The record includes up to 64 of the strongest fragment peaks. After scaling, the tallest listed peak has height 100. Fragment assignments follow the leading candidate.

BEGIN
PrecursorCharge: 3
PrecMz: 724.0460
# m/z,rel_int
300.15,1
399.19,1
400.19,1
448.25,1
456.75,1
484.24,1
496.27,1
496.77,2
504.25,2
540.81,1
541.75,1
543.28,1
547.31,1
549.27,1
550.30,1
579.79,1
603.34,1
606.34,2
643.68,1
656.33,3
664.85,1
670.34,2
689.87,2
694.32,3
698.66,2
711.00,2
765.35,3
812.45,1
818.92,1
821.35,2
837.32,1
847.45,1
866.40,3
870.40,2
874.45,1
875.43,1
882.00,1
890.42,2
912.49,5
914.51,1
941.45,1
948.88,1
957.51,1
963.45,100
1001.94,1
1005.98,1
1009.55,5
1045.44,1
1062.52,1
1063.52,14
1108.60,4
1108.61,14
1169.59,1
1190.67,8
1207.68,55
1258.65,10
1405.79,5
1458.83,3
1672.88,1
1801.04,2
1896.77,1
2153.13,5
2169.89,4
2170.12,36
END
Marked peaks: nothing assigned
Leading candidate: unidentified

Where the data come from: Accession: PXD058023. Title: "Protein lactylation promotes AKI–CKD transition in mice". Material from Mus musculus was analysed. Recorded for this sample: material: kidney. Proteins were proteolysed with trypsin. Measured on timsTOF Pro. The software merged each recognised isotope cluster into one peak at charge 1.